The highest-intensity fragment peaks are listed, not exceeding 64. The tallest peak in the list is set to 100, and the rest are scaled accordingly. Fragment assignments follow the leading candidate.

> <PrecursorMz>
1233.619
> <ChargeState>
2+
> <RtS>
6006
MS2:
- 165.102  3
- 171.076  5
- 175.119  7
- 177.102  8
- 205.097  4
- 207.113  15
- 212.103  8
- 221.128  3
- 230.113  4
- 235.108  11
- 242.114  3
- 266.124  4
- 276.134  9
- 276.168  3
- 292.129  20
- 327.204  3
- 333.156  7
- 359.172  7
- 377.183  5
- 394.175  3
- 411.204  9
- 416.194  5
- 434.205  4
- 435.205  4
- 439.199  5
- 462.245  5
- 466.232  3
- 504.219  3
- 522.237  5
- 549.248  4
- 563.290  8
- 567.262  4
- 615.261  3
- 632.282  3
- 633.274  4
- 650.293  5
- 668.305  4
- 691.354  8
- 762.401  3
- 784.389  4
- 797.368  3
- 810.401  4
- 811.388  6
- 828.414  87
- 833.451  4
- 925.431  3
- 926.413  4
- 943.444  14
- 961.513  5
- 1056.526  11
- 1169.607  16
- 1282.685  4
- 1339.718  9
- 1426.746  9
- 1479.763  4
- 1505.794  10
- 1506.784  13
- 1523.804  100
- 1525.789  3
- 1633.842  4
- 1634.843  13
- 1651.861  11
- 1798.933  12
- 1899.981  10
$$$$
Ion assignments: 175.119 [y1] | 177.102 [int FG-CO] | 205.097 [int FG] | 207.113 [a2] | 212.103 [int QT-H2O] | 230.113 [int QT] | 235.108 [b2] | 242.114 [int PSG] | 266.124 [int HQ] | 276.134 [int FQ] | 276.168 [y2] | 292.129 [b3] | 333.156 [int GFQ] | 359.172 [int FQT-H2O] | 377.183 [int FQT] | 411.204 [a4] | 416.194 [int QTW] | 434.205 [int GFQT] | 439.199 [b4] | 462.245 [y3] | 549.248 [b5-H2O] | 563.290 [y4] | 567.262 [b5] | 650.293 [b6-H2O] | 668.305 [b6] | 691.354 [y5] | 762.401 [y13++] | 797.368 [b7-H2O] | 810.401 [y6-H2O] | 811.388 [y6-NH3] | 828.414 [y6] | 925.431 [b8-H2O] | 926.413 [b8-NH3] | 943.444 [b8] | 1056.526 [y8] | 1169.607 [y9] | 1282.685 [y10] | 1339.718 [y11] | 1426.746 [y12] | 1505.794 [b14-H2O] | 1506.784 [b14-NH3] | 1523.804 [b14] | 1633.842 [y14-H2O] | 1634.843 [y14-NH3] | 1651.861 [y14] | 1798.933 [y15] | 1899.981 [y16]
Assignment: SFGFQTFQPSGILLDHQTWTR
Estimated probability: 0.99
Other candidates: none
Modified residues: none | Elemental formula: C114H164N30O32 | Matched intensity: 89% | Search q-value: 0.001 | Source protein: Laminin subunit alpha-3 (LAMA3, Q16787) | Observed mass: 2465.223 Da | Residues the ladder does not order: S1-F2

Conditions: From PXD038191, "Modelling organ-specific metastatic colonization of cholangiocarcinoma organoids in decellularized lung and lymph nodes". This one is from Homo sapiens. Conditions of this sample: material: decellularized lung tissue. The protein sample was treated with trypsin for digestion. Spectra were acquired by HCD fragmentation; the instrument was Orbitrap Fusion Lumos.